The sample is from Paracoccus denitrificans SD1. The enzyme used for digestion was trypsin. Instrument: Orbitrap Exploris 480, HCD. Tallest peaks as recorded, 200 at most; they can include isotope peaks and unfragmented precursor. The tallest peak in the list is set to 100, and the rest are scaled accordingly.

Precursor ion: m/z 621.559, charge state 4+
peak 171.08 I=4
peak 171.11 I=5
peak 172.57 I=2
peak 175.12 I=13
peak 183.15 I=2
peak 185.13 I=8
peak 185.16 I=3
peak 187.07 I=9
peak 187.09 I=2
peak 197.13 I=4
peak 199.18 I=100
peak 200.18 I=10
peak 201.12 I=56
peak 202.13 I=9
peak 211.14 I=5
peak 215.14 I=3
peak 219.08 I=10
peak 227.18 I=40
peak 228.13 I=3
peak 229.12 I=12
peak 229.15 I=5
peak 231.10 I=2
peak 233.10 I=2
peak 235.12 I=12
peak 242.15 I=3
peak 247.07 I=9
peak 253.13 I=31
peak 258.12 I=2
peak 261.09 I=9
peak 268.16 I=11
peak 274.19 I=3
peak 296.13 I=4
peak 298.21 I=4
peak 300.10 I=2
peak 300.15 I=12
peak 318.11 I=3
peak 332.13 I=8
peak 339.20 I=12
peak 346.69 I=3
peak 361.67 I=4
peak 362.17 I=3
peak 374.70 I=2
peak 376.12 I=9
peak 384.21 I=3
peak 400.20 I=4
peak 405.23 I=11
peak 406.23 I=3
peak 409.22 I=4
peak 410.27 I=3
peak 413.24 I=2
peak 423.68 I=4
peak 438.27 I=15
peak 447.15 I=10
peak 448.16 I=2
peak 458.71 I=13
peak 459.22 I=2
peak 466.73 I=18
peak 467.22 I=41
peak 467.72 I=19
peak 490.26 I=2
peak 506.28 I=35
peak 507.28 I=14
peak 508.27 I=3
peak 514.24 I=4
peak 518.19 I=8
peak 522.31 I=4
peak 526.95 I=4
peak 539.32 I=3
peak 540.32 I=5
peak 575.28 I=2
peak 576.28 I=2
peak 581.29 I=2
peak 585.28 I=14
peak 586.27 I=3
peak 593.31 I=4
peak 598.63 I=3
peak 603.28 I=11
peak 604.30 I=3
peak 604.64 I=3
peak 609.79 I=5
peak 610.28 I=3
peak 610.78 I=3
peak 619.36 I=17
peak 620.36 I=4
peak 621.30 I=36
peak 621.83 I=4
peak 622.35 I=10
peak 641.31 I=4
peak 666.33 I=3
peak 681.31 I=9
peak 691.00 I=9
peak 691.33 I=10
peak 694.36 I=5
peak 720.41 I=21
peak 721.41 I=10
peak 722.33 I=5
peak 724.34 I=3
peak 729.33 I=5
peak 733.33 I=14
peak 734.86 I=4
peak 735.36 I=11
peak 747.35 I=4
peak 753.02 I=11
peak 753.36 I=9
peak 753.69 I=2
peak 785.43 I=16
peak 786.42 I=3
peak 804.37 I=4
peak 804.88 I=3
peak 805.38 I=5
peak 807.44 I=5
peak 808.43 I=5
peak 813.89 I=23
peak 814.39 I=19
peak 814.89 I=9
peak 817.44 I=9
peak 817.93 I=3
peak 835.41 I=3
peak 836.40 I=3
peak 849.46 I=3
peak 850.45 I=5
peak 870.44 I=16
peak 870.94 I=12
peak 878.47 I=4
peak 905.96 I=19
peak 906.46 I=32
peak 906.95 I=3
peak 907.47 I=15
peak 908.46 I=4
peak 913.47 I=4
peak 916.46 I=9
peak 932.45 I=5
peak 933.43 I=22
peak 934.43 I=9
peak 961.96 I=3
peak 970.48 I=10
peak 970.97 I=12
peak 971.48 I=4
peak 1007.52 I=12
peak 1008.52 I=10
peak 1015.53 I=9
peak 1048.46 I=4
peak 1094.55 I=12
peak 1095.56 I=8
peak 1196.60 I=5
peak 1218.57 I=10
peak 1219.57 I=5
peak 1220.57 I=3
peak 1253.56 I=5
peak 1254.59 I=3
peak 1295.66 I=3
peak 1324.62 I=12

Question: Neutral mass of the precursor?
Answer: Subtract 1.00728 from the m/z and multiply the result by 4: 2482.207 Da.

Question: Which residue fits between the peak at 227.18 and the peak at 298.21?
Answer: Peak-to-peak difference 71.03; matches alanine (A), residue mass 71.04.

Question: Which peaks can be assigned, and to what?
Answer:
| m/z | ion |
|---|---|
| 253.13 | y2 +PH |
| 400.20 | y3 +F |
| 514.24 | y4 +N |
| 585.28 | y5 +A |
| 722.33 | y6 +H |
| 361.67 | y6²⁺ |
| 933.43 | y8 +PN |
| 467.22 | y8²⁺ |
| 1048.46 | y9 +D |
| 1218.57 | y11 +GL |
| 609.79 | y11²⁺ |
| 666.33 | y12²⁺ +I |
| 734.86 | y13²⁺ +H |
| 813.89 | y15²⁺ +GT |
| 870.44 | y16²⁺ +L |
| 905.96 | y17²⁺ +A |
| 604.30 | y17³⁺ |
| 970.48 | y18²⁺ +E |
| 691.00 | y19³⁺ +M |
| 729.33 | y20³⁺ +D |
| 753.02 | y21³⁺ +A |
| 227.18 | b2 +LL |
| 298.21 | b3 +A |
| 413.24 | b4 +D |
| 1015.53 | b10 |
| 235.12 | y2-H2O |
| 458.71 | y8-NH3²⁺ |
| 804.88 | y15-H2O²⁺ |
| 805.38 | y15-NH3²⁺ |
| 961.96 | y18-NH3²⁺ |
| 199.18 | a2 |
| 171.11 | internal-LG |
| 185.13 | internal-LA |
| 187.07 | internal-AD |
| 201.12 | internal-LD-CO |
| 219.08 | internal-DM-CO |
| 229.12 | internal-LD |
| 233.10 | internal-ME-CO |
| 242.15 | internal-ALG |
| 247.07 | internal-DM |
| 261.09 | internal-ME |
| 296.13 | internal-GTH |
| 300.15 | internal-LAD |
| 318.11 | internal-ADM |
| 332.13 | internal-MEA |
| 376.12 | internal-DME |
| 409.22 | internal-LGTH |
| 447.15 | internal-ADME |
| 681.31 | internal-PNHANF |
| 200.18 | a2 M+1 |
| 202.13 | internal-LD-CO M+1 |
| 362.17 | y6²⁺ M+1 |
| 448.16 | internal-ADME M+1 |
| 467.72 | y8²⁺ M+1 |
| 604.64 | y17³⁺ M+1 |
| 610.28 | y11²⁺ M+1 |
| 691.33 | y19³⁺ M+1 |
| 753.36 | y21³⁺ M+1 |
| 753.69 | y21³⁺ M+2 |
| 814.39 | y15²⁺ M+1 |
| 814.89 | y15²⁺ M+2 |
| 870.94 | y16²⁺ M+1 |
| 906.46 | y17²⁺ M+1 |
| 934.43 | y8 M+1 |
| 970.97 | y18²⁺ M+1 |
| 971.48 | y18²⁺ M+2 |
| 1219.57 | y11 M+1 |
| 1220.57 | y11 M+2 |

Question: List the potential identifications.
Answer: LLADMEALGTHIGLDPNHANFPH
Confidence: 0.99

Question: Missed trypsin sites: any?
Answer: Missed cleavages: none.

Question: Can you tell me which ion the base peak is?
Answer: m/z: 199.18 | Ion: a2 | Description: the first 2 residues (LL), charge 1+, minus CO

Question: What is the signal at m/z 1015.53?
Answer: m/z 1015.53 is identified as b10, representing the first 10 residues (LLADMEALGT), charge 1+.

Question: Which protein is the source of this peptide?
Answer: ATP synthase epsilon chain (atpC, A1B8P1), residues 126 to 148.